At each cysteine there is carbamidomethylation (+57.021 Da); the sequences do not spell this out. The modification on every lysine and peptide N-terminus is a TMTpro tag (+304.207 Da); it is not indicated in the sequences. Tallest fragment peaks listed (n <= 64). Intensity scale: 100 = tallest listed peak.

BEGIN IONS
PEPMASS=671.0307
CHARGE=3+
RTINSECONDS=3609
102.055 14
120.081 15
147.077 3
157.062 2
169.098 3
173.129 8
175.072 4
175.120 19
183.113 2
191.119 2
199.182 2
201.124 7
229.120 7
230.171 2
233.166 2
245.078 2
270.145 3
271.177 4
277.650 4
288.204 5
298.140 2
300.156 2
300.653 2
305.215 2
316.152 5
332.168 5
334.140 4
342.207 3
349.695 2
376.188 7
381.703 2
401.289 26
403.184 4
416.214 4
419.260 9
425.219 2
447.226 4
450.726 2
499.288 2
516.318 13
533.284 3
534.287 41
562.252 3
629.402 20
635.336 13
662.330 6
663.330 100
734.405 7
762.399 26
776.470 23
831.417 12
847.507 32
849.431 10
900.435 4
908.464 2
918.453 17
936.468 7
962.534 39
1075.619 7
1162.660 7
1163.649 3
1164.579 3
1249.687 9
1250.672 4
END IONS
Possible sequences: {"NDEVSSLDAFLDLIR": 0.99}
Formula: C82[13C]7H144N20[15N]2O30
Precursor error: +5.4 ppm
Explained intensity: 90%
Cleavages seen: 14 of 14
Protein match: Excitatory amino acid transporter 2 (Slc1a2, P43006)
Position in protein: 159-173
Protein's organism: Mus musculus
Neutral mass: 2010.070 Da
Residues the ladder does not order: none
What each peak is:
* 663.33 = b3
* 534.29 = b2
* 962.53 = y8
* 847.51 = y7
* 762.40 = b4
* 401.29 = y3
* 776.47 = y6
* 629.40 = y5
* 175.12 = y1
* 918.45 = b6-H2O
* 120.08 = Imm-F
* 102.06 = Imm-E
* 516.32 = y4
* 635.34 = a3
* 831.42 = b5-H2O
* 849.43 = b5
* 1249.69 = y11
* 419.26 = b1
* 173.13 = int(SL-CO)
* 376.19 = int(FLD)
* 1075.62 = y9
* 229.12 = int(EV)
* 734.41 = a4
* 936.47 = b6
* 201.12 = int(SL)
* 1162.66 = y10
* 288.20 = y2
* 316.15 = int(EVS)
* 334.14 = int(DAF)
* 271.18 = y2-NH3
* 175.07 = int(SS)
* 403.18 = int(EVSS)
* 447.23 = int(LDAF)
* 342.21 = int(LDL)
* 1164.58 = b8
* 147.08 = int(SS-CO)
* 499.29 = y4-NH3
* 300.16 = int(LDA)
* 157.06 = int(SS-H2O)
* 245.08 = int(DE)
* 908.46 = a6
* 305.22 = intact tag
* 298.14 = int(EVS-H2O)
* 183.11 = int(SL-H2O)

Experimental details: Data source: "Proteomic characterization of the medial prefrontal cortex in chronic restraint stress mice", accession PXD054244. Biological source: Mus musculus. Sample conditions: material: medial prefrontal cortex. Cleaved with trypsin. Instrument of acquisition: Orbitrap Fusion Lumos.